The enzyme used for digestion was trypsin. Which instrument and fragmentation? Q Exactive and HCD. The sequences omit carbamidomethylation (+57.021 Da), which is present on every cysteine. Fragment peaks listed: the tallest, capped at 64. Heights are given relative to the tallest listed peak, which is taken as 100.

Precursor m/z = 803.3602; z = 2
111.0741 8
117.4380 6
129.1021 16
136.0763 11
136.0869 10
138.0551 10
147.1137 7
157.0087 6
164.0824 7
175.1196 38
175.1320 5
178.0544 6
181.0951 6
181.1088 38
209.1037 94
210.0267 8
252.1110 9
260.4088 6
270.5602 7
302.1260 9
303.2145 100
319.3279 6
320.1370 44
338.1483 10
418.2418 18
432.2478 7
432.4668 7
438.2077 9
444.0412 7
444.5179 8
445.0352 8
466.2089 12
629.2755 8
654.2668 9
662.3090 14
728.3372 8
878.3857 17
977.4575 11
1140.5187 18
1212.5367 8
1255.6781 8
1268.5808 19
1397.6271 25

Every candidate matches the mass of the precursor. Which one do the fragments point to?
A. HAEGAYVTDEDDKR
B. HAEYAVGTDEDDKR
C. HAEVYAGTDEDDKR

(A)
Number of matched b and y ions: 14 for A, 10 for B and 10 for C.

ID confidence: 0.99
Interpreted peaks: 175.1196 (y1); 303.2145 (y2); 418.2418 (y3); 662.3090 (y5); 878.3857 (y7); 977.4575 (y8); 1140.5187 (y9); 1268.5808 (y11); 1397.6271 (y12); 209.1037 (b2); 338.1483 (b3); 466.2089 (b5); 629.2755 (b6); 728.3372 (b7); 320.1370 (b3-H2O); 181.1088 (a2); 438.2077 (a5); 136.0763 (Imm-Y)